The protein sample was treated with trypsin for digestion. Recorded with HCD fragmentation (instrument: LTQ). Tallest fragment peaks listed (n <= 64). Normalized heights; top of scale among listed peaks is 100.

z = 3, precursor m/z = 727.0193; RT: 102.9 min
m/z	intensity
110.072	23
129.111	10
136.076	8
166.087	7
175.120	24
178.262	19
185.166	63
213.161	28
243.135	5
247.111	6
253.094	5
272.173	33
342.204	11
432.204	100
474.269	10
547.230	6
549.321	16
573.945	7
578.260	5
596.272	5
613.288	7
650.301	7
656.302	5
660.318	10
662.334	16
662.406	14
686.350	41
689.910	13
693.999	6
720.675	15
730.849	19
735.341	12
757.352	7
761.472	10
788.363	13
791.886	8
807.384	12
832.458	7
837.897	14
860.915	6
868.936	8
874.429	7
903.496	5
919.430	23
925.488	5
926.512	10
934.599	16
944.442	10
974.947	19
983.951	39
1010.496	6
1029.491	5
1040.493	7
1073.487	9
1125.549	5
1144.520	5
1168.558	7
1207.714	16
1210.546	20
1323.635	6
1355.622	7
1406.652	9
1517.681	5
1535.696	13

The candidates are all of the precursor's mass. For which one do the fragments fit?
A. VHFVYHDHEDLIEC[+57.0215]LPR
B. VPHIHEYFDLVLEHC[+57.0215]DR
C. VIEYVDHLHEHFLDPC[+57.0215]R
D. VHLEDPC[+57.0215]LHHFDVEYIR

Option C. The matched b and y ions number 3 for A, 2 for B, 18 for C and 2 for D.

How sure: high
Peak labels: 110.072 (immonium H), 136.076 (immonium Y), 175.120 (y1), 185.166 (a2), 213.161 (b2), 243.135 (internal IE), 253.094 (internal DH), 342.204 (b3), 432.204 (y3), 547.230 (y4), 613.288 (y14+++), 656.302 (y15+++), 660.318 (y5), 693.999 (y16+++), 730.849 (y11++), 788.363 (y12++), 807.384 (y6), 837.897 (y13++), 874.429 (b14++), 919.430 (y14++), 944.442 (y7), 974.947 (y15-H2O++), 983.951 (y15++), 1040.493 (y16++), 1073.487 (y8), 1210.546 (y9), 1323.635 (y10)